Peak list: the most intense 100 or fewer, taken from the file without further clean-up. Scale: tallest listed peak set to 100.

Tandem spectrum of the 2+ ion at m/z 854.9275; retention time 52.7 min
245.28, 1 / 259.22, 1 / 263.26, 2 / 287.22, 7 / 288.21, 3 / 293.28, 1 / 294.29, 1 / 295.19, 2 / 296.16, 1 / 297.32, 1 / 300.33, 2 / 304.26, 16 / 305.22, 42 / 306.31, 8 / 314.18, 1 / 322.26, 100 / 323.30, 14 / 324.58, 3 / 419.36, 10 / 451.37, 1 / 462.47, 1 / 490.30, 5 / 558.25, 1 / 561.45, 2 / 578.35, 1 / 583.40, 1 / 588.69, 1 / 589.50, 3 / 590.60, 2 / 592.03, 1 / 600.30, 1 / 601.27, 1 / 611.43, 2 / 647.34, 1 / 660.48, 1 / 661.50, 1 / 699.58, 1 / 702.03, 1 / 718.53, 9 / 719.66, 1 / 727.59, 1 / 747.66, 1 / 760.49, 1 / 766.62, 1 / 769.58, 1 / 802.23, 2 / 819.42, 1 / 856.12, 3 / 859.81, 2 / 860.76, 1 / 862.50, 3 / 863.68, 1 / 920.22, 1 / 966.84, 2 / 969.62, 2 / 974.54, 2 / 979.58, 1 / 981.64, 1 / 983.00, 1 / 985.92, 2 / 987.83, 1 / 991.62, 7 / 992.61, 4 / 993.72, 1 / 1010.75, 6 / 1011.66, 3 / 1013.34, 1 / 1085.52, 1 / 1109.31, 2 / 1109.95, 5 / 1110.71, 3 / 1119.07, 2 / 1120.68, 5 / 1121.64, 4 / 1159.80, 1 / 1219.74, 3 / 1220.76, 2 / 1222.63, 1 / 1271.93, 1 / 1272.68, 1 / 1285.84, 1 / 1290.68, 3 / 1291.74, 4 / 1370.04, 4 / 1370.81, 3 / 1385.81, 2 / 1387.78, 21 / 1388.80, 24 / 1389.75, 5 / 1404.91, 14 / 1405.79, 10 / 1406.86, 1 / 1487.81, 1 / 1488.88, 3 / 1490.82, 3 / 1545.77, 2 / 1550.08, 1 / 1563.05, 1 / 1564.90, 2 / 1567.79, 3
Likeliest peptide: [iTRAQ8plex]-NAVEEYVYDFR 99%
PTMs: an iTRAQ 8-plex tag on the N-terminus; Calculated mass: 1707.8411 Da; Precursor mass error: -0.4 ppm; Cleavages seen: 7 of 10; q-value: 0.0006; Observed mass: 1707.840 Da; Order taken from the database: V7-D9, F10-R11
Interpreted peaks: {"304.26": "y2-H2O", "305.22": "y2-NH3", "322.26": "y2", "419.36": "b1", "490.30": "b2", "561.45": "a3", "589.50": "b3", "718.53": "b4", "719.66": "b4 isotope", "862.50": "y6", "863.68": "y6 isotope", "991.62": "y7", "1010.75": "b6", "1011.66": "b6 isotope", "1120.68": "y8", "1121.64": "y8 isotope", "1219.74": "y9", "1220.76": "y9 isotope", "1290.68": "y10", "1387.78": "b9"}

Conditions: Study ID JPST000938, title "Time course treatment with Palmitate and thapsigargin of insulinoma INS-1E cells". This sample is of Rattus rattus origin. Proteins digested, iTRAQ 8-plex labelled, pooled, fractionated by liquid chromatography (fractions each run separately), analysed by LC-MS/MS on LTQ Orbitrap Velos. Conditions of this sample: material: INS-1E insulinoma cells; strain: INS-1E. Digestion of the proteins employed trypsin. The measurements used LTQ Orbitrap Velos as the mass spectrometer and CID for fragmentation. Fragment masses are of low resolution, good to about 0.5 m/z.